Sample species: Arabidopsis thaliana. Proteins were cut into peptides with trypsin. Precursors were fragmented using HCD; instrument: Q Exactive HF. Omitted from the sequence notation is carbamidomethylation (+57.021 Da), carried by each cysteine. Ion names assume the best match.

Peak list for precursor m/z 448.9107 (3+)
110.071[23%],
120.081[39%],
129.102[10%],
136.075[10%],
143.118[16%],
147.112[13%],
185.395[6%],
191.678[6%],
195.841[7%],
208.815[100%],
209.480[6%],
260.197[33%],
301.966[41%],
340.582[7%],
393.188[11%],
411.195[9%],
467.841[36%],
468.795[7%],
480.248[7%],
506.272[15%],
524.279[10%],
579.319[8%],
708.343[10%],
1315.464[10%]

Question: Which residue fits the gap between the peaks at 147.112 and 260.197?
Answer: The spacing of 113.085 matches leucine or isoleucine (L/I), whose residue mass is 113.084.

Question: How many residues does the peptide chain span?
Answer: 12 residues.

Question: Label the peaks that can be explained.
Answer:
147.11,y1
260.20,y2
579.32,y5
708.34,y6
411.20,b4
524.28,b5
129.10,y1-H2O
393.19,b4-H2O
506.27,b5-H2O
110.07,immonium H
120.08,immonium F

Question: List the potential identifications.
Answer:
1) HTATLLEFGDIK (99%)

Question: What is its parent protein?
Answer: Alpha-aminoadipic semialdehyde synthase (LKR/SDH, Q9SMZ4), residues 992 to 1003 (other genes whose proteins hold it: 4).